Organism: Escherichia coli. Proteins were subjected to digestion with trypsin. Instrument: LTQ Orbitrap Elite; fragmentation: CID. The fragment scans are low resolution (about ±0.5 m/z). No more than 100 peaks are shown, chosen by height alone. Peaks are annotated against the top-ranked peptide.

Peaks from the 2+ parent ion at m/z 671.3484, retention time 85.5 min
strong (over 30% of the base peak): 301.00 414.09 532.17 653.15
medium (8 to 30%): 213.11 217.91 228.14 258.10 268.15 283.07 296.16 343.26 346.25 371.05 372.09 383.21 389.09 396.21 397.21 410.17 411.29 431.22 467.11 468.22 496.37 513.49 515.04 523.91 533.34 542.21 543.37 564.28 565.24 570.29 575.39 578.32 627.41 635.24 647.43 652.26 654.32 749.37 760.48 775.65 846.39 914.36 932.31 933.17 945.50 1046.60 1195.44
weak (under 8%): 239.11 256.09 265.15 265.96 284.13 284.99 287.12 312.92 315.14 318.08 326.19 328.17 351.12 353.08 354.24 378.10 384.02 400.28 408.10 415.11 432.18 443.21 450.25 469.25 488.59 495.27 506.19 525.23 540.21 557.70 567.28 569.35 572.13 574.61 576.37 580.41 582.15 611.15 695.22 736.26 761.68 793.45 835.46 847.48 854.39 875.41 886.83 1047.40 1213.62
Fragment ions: y2 (217.91), y3 (346.25), y4 (532.17), y5 (647.43), y6 (760.48), y7 (875.41), y8 (932.31), y9 (1046.60), y9²⁺ (523.91), b3 (296.16), b4 (410.17), b5 (467.11), b6 (582.15), b7 (695.22), b11 (1195.44), y3-H2O (328.17), y8-H2O (914.36), a3 (268.15), b5 isotope (468.22), y4 isotope (533.34), y6 isotope (761.68), y8 isotope (933.17)
Possible identities: {"[Gln->pyro-Glu]-QAINGDLDWKAK": "99%"}
Chemical formula: C60H92N16O19
Calculated mass: 1340.6725 Da
Precursor mass error: +7.3 ppm
Explained intensity: 26%
Bonds covered: 9 of 11
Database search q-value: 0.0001
Protein's organism: Escherichia coli
Precursor neutral mass: 1340.682 Da